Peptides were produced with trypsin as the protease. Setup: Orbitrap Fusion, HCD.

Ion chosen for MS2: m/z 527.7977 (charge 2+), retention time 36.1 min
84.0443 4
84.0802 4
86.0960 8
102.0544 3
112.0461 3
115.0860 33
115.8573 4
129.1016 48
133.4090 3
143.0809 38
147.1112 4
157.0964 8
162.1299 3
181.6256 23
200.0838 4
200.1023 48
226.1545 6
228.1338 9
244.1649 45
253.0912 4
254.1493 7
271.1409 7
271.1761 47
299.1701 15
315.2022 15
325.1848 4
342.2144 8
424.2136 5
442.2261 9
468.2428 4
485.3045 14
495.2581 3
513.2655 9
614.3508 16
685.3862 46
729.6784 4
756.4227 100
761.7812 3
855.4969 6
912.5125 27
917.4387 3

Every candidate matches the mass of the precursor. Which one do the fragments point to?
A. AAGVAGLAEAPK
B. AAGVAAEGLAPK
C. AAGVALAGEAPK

B: AAGVAAEGLAPK.

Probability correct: 99%
Fragment ions: {"imm E-H2O": 84.04, "imm K-NH3": 84.08, "imm L/I": 86.10, "imm E": 102.05, "a2": 115.09, "y1-H2O": 129.10, "b2": 143.08, "y1": 147.11, "int GV": 157.10, "b3": 200.10, "y2-H2O": 226.15, "int AGV": 228.13, "y2": 244.16, "a4": 271.18, "b4": 299.17, "y3": 315.20, "y5": 485.30, "y6": 614.35, "y7": 685.39, "y8": 756.42, "y9": 855.50, "y10": 912.51}